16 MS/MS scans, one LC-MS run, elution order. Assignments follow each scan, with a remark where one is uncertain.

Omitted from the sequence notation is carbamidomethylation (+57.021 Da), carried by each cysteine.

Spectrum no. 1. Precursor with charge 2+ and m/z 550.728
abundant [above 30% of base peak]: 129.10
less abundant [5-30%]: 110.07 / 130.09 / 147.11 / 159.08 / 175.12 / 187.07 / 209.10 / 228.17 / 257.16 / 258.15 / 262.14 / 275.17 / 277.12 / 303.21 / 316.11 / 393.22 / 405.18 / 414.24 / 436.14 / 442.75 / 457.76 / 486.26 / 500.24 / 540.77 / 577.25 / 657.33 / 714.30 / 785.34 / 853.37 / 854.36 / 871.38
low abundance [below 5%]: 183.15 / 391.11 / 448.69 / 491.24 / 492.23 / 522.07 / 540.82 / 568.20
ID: DAEAHADEDK, probability 99%
Chemical formula: C43H65N13O21
Peak identities: 110.07 Imm-H; 129.10 y1-H2O; 130.09 y1-NH3; 147.11 y1; 159.08 a2; 187.07 b2; 262.14 y2; 316.11 b3; 448.69 y8-H2O++; 577.25 y5; 714.30 y6; 785.34 y7

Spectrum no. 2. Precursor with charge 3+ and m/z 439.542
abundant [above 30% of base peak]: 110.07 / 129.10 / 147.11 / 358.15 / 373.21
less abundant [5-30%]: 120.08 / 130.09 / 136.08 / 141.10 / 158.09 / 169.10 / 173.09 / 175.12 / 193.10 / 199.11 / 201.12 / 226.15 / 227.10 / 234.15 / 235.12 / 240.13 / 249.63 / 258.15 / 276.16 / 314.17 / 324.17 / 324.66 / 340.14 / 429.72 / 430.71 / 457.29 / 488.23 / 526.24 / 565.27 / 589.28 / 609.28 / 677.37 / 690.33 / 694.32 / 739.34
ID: GYHPATTTDPEK, probability 99%
Chemical formula: C57H85N15O21
Peak identities: 110.07 Imm-H; 129.10 y1-H2O; 130.09 y1-NH3; 136.08 Imm-Y; 141.10 PA-CO internal; 147.11 y1; 169.10 PA internal; 173.09 AT internal; 193.10 a2; 199.11 PE-CO internal; 227.10 PE internal; 235.12 HP internal; 258.15 y2-H2O; 276.16 y2; 340.14 b3-H2O; 358.15 b3; 373.21 y3; 488.23 y4; 526.24 b5; 589.28 y5; 609.28 b6-H2O; 690.33 y6

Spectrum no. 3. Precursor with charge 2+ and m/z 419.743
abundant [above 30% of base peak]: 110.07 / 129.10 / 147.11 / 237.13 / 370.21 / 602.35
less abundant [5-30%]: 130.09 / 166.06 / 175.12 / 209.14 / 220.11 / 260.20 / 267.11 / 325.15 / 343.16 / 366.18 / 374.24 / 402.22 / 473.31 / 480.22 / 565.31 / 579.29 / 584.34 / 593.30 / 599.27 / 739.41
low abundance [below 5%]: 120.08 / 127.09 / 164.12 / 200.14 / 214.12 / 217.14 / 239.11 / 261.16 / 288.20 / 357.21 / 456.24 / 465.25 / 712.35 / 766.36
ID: VHEVNIK, probability 99%
Chemical formula: C37H63N11O11
Peak identities: 110.07 Imm-H; 129.10 y1-H2O; 130.09 y1-NH3; 147.11 y1; 209.14 a2; 214.12 VN internal; 237.13 b2; 239.11 HE-CO internal; 260.20 y2; 267.11 HE internal; 325.15 EVN-H2O internal; 343.16 EVN internal; 357.21 y3-NH3; 366.18 b3; 370.21 y6++; 374.24 y3; 456.24 EVNI internal; 465.25 b4; 473.31 y4; 480.22 HEVN internal; 579.29 b5; 584.34 y5-H2O; 602.35 y5; 739.41 y6

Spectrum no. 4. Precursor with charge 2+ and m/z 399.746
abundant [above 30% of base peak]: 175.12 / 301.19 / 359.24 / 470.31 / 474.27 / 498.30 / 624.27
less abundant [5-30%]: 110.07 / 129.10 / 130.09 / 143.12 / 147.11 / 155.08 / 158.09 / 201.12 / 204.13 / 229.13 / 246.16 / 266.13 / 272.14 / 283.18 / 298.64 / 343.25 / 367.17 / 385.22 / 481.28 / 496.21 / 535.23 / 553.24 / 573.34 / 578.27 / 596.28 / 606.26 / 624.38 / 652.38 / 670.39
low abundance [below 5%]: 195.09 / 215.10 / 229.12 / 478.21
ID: RDILPGK, probability 99%
Chemical formula: C35H63N11O10
Peak identities: 129.10 y1-H2O; 130.09 y1-NH3; 147.11 y1; 204.13 y2; 272.14 b2; 283.18 y3-H2O; 301.19 y3; 385.22 b3; 470.31 a4; 481.28 b4-NH3; 498.30 b4; 624.38 y6-H2O; 652.38 b6
Likely interfering peptide: AGHTEGAVDLAR [z=3] - 175.12 y1; 246.16 y2; 266.13 b3; 359.24 y3; 367.17 b4; 474.27 y4; 496.21 b5; 553.24 b6; 573.34 y5; 624.27 b7

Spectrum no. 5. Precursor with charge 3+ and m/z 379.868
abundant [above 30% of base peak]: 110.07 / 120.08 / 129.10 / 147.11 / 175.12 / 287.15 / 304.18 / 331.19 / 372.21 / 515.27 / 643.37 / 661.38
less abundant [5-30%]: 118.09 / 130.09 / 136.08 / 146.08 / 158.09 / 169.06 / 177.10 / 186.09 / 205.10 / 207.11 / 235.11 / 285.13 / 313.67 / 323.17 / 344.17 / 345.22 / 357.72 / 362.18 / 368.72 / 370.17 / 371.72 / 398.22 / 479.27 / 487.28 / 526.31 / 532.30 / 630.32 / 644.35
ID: GQESPEHILK, probability 90%
Chemical formula: C49H80N14O17
Peak identities: 110.07 Imm-H; 129.10 y1-H2O; 130.09 y1-NH3; 147.11 y1; 158.09 a2; 169.06 b2-NH3; 186.09 b2; 368.72 y6++

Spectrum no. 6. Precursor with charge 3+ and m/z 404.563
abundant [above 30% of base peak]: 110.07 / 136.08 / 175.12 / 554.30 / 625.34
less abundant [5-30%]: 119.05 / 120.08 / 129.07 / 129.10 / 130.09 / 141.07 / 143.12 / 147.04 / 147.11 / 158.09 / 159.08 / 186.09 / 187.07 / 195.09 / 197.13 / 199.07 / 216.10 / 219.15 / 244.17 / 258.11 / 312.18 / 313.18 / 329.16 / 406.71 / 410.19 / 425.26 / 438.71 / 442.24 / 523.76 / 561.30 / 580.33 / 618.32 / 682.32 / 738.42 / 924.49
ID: RGDIPADGAIVK, probability 90%
Chemical formula: C52H90N16O17
Peak identities: 129.10 y1-H2O; 130.09 y1-NH3; 147.11 y1; 244.17 y5++; 329.16 b3; 442.24 b4

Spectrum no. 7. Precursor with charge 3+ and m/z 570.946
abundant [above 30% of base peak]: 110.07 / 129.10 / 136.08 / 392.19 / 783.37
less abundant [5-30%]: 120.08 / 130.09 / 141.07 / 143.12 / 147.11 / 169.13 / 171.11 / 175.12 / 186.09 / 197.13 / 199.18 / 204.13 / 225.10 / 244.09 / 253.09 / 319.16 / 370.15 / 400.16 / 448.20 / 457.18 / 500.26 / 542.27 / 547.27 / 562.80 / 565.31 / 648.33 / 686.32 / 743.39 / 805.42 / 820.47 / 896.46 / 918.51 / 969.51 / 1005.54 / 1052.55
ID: ANMNEVGVIPGETSHR, probability 90%
Chemical formula: C70H115N23O25S
Peak identities: 110.07 Imm-H; 175.12 y1; 186.09 b2; 392.19 y7++; 500.26 y4; 547.27 y15+++; 686.32 y6; 783.37 y7; 896.46 y8; 1052.55 y10

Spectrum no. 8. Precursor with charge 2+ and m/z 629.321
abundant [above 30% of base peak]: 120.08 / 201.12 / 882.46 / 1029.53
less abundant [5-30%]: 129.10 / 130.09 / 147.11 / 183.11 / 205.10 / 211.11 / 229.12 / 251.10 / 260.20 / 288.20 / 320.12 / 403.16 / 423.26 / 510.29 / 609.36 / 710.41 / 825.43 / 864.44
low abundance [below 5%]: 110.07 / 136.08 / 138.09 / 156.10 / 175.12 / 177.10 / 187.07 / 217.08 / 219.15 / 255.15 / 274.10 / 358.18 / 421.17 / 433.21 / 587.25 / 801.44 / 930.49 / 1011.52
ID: EVFGDTVSYLK, probability 99%
Chemical formula: C58H88N12O19
Peak identities: 120.08 Imm-F; 129.10 y1-H2O; 130.09 y1-NH3; 136.08 Imm-Y; 147.11 y1; 177.10 FG-CO internal; 201.12 a2; 205.10 FG internal; 211.11 b2-H2O; 217.08 DT internal; 229.12 b2; 251.10 SY internal; 260.20 y2; 274.10 GDT internal; 320.12 FGD internal; 358.18 b3-H2O; 421.17 FGDT internal; 423.26 y3; 433.21 b4; 510.29 y4; 609.36 y5; 710.41 y6; 825.43 y7; 864.44 y8-H2O; 882.46 y8; 1011.52 y9-H2O; 1029.53 y9

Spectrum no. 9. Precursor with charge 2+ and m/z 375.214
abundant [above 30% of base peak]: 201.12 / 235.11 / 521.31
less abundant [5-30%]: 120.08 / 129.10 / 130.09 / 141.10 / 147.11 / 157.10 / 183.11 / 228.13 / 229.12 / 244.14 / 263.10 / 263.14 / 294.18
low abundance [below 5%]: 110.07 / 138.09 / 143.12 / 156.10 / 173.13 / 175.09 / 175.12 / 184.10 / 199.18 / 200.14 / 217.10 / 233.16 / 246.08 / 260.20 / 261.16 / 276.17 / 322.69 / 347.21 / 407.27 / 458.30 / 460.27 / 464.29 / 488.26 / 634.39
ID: DLGGIFK, probability 99%
Chemical formula: C35H56N8O10
Peak identities: 120.08 Imm-F; 129.10 y1-H2O; 130.09 y1-NH3; 147.11 y1; 201.12 a2; 228.13 LGG internal; 229.12 b2; 261.16 y5++; 276.17 y2-H2O; 294.18 y2; 407.27 y3; 464.29 y4; 521.31 y5; 634.39 y6

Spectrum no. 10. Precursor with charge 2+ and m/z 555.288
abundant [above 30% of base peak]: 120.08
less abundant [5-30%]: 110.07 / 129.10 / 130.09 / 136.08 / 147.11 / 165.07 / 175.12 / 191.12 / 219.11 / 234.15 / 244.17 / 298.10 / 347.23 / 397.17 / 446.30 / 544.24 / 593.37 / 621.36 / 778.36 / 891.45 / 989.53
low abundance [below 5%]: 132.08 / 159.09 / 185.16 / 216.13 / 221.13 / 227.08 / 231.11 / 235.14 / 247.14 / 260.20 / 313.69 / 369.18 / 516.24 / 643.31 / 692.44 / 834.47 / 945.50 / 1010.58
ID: M(ox)QNVFDVLK, probability 99%
Chemical formula: C49H80N12O15S
Peak identities: 120.08 Imm-F; 129.10 y1-H2O; 130.09 y1-NH3; 147.11 y1; 260.20 y2; 621.36 y5; 834.47 y7; 945.50 y8-NH3

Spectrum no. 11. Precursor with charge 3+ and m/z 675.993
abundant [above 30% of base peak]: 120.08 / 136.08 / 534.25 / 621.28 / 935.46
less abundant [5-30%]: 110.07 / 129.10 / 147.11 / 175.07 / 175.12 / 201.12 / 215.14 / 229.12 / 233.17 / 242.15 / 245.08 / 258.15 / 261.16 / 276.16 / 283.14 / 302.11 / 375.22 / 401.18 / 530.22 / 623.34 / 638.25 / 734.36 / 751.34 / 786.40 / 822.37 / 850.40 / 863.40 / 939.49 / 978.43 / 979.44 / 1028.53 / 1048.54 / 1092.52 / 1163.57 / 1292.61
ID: VGDDNHIALIDEISGGNMR, probability 99%
Chemical formula: C83H136N26O31S
Peak identities: 110.07 Imm-H; 129.10 a2; 175.12 y1; 201.12 IS internal; 229.12 ID internal; 245.08 DE internal; 258.15 ISG internal; 534.25 y5; 621.28 y6; 638.25 b6; 734.36 y7; 751.34 b7; 822.37 b8; 863.40 y8; 935.46 b9; 978.43 y9; 979.44 y9 isotope; 1048.54 b10; 1163.57 b11; 1292.61 b12

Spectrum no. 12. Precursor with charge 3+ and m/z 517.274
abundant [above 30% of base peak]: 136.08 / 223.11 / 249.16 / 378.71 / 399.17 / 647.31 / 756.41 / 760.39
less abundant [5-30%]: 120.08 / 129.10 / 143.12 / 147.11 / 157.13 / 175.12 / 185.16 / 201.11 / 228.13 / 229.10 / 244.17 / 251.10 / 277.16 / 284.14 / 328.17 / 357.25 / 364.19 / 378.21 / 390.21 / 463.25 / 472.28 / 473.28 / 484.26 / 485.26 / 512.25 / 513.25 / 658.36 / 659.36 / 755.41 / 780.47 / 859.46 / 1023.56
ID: SYLVPMVIEQTNR, probability 99%
Chemical formula: C68H112N18O21S
Peak identities: 136.08 Imm-Y; 175.12 y1; 223.11 a2; 251.10 b2; 328.17 VPM internal; 364.19 b3; 390.21 y3; 463.25 b4; 647.31 y5; 760.39 y6; 859.46 y7

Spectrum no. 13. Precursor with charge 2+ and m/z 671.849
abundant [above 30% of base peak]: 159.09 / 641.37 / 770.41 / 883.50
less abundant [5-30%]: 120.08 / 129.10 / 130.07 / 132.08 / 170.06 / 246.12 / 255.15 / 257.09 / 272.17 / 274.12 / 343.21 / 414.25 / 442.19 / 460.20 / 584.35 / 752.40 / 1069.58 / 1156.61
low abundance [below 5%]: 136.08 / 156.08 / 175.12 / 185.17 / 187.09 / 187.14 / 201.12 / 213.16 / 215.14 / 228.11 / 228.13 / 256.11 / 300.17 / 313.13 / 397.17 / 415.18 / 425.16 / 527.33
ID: WSWIEGGIAAPR, probability 99%
Chemical formula: C63H91N17O16
Peak identities: 159.09 Imm-W; 175.12 y1; 228.13 GGI internal; 246.12 a2; 255.15 y2-NH3; 256.11 b2-H2O; 272.17 y2; 274.12 b2; 300.17 WI internal; 343.21 y3; 414.25 y4; 442.19 b3-H2O; 460.20 b3; 527.33 y5; 584.35 y6; 641.37 y7; 752.40 y8-H2O; 770.41 y8; 883.50 y9; 1069.58 y10; 1156.61 y11

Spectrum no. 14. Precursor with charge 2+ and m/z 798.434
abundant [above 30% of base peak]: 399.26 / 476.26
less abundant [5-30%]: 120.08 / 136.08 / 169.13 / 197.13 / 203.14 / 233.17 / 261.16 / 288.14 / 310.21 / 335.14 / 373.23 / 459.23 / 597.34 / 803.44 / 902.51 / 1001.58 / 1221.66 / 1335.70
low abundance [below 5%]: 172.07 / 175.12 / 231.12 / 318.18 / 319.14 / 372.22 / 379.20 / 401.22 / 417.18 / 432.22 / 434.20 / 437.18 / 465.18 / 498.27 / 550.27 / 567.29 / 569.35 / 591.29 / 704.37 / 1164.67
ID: LFNGYVVVIDPGFR, probability 99%
Chemical formula: C77H114N18O19
Peak identities: 120.08 Imm-F; 136.08 Imm-Y; 172.07 NG internal; 175.12 y1; 233.17 a2; 261.16 b2; 319.14 FNG internal; 335.14 NGY internal; 417.18 DPGF internal; 432.22 b4; 434.20 NGYV internal; 459.23 y4-NH3; 476.26 y4; 591.29 y5; 704.37 y6; 803.44 y7; 902.51 y8; 1001.58 y9; 1221.66 y11; 1335.70 y12

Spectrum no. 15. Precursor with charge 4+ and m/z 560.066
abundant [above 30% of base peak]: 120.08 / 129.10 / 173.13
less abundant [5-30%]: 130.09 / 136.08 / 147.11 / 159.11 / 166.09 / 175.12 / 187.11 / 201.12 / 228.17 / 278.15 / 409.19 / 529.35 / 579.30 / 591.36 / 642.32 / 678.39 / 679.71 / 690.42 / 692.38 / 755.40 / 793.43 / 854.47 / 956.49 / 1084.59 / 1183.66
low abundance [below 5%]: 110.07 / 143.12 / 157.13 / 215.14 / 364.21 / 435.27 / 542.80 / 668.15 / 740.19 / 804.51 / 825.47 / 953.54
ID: SLGDLKNNLVVKYTIGLMMK, probability 99%
Chemical formula: C100H173N25O28S2
Peak identities: 129.10 y1-H2O; 130.09 y1-NH3; 136.08 Imm-Y; 147.11 y1; 173.13 a2; 201.12 b2; 215.14 TI internal; 228.17 VK internal; 278.15 y2; 409.19 y3; 542.80 y9++; 579.30 y5; 679.71 y18+++; 692.38 y6; 793.43 y7; 956.49 y8; 1084.59 y9; 1183.66 y10

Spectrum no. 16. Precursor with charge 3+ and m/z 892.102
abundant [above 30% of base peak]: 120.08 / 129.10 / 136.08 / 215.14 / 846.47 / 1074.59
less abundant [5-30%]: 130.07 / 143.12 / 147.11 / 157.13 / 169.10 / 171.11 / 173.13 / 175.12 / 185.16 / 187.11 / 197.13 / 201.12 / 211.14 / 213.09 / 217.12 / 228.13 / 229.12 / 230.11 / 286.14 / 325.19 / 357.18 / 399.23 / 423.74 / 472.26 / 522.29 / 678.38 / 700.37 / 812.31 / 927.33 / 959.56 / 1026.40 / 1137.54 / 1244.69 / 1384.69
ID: GMM(ox)EAAGFEVYDLGIDIPAGVFVEK, probability 50%; alternatively GM(ox)MEAAGFEVYDLGIDIPAGVFVEK, probability 35%
Peak identities (first sequence): 120.08 Imm-F; 129.10 y1-H2O; 136.08 Imm-Y; 143.12 LG-CO internal; 147.11 y1; 169.10 PA internal; 171.11 LG internal; 201.12 EV-CO internal; 211.14 IP internal; 228.13 AGV internal; 229.12 EV internal; 286.14 DLG internal; 325.19 PAGV internal; 399.23 DLGI internal; 423.74 y8++; 472.26 PAGVF internal; 522.29 y4; 678.38 y6; 846.47 y8; 959.56 y9; 1074.59 y10; 1244.69 y12

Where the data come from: Digest: trypsin. The measurements used Orbitrap Exploris 480 as the mass spectrometer and HCD for fragmentation.